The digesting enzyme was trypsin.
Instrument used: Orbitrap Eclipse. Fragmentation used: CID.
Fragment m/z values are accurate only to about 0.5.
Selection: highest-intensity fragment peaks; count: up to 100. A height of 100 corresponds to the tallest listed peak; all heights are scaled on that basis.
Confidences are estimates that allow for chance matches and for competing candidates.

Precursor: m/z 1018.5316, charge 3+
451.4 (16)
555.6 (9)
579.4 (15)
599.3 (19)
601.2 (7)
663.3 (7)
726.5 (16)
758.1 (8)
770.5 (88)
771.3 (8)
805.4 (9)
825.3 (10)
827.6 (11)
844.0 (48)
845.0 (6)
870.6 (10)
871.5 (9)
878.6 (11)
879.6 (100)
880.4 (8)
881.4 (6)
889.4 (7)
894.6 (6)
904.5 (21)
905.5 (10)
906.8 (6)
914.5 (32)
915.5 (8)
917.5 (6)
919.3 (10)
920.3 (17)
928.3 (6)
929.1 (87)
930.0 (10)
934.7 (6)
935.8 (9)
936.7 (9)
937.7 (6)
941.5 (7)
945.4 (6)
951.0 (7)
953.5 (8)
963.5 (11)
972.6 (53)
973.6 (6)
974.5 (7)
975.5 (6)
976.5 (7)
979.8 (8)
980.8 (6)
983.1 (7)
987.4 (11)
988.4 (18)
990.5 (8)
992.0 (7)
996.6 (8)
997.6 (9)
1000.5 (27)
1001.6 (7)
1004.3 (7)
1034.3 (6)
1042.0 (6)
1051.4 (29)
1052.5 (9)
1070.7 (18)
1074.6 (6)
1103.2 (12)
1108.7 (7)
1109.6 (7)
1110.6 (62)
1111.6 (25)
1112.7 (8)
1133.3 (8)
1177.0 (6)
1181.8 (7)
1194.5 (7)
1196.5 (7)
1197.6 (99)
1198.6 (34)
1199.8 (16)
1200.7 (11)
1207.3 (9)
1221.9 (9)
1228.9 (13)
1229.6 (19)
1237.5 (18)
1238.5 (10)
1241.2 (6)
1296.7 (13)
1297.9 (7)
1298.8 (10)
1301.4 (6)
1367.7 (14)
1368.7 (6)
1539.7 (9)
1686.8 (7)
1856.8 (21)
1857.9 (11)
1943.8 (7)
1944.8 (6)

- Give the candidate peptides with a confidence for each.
  [+304.2071]-NWAEVFGEGNMFAVSPVSTFQK[+304.2071]
Confidence in the match: 99%

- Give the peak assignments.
  451.4 y1 | 579.4 y2 | 599.3 y8²⁺ | 726.5 y3 | 758.1 y11²⁺ | 770.5 b11²⁺ | 805.4 b4 | 844.0 b12²⁺ | 870.6 b13-H2O²⁺ | 879.6 b13²⁺ | 904.5 b5 | 905.5 b5 M+1 | 914.5 y5 | 915.5 y5 M+1 | 929.1 b14²⁺ | 963.5 b15-H2O²⁺ | 972.6 b15²⁺ | 996.6 y6-NH3 | 1051.4 b6 | 1052.5 b6 M+1 | 1070.7 b17²⁺ | 1108.7 b7 | 1110.6 y7 | 1111.6 y7 M+1 | 1197.6 y8 | 1198.6 y8 M+1 | 1237.5 b8 | 1238.5 b8 M+1 | 1296.7 y9 | 1297.9 y9 M+1 | 1367.7 y10 | 1368.7 y10 M+1 | 1539.7 b11 | 1686.8 b12 | 1856.8 b14 | 1857.9 b14 M+1 | 1943.8 b15 | 1944.8 b15 M+1

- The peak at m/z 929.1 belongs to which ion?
  At m/z 929.1: b14²⁺, corresponding to the first 14 residues (NWAEVFGEGNMFAV), charge 2+.

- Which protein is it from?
  Ubiquitin carboxyl-terminal hydrolase 24 (USP24, Q9UPU5), residues 254 to 275.

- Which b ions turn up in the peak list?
  b4, b5, b6, b7, b8, b11, b12, b13, b14, b15 and b17.